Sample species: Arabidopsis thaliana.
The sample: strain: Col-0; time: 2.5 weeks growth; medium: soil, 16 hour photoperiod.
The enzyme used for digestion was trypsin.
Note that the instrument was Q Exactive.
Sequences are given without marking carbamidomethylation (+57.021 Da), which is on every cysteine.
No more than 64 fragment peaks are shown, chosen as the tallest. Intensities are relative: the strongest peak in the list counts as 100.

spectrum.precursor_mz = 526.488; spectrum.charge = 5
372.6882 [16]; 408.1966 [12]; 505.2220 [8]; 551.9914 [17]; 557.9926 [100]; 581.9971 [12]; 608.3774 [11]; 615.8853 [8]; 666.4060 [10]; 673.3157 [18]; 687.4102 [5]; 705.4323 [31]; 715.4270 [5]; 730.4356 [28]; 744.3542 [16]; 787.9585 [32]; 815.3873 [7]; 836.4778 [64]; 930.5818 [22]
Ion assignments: 608.3774 (y(6)) | 705.4323 (y(7)) | 930.5818 (y(9)) | 615.8853 (y(12)²⁺) | 666.4060 (y(13)²⁺) | 730.4356 (y(15)²⁺) | 787.9585 (y(16)²⁺) | 836.4778 (y(17)²⁺) | 557.9926 (y(17)³⁺) | 505.2220 (b(5)) | 673.3157 (b(7)) | 744.3542 (b(8)) | 815.3873 (b(9)) | 408.1966 (b(9)²⁺)
Proposed peptide: SSKDSPAAAAAPDGATATKPKPPPIGPK
Confidence in the match: good
Matched intensity: 87%; Bond coverage: 12 of 27; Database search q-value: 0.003; Precursor neutral mass: 2627.404 Da; Order not fixed by the main ion series: S1-S5, P6-A7, G14-A15, A17-K19, P20-K21, P23-K28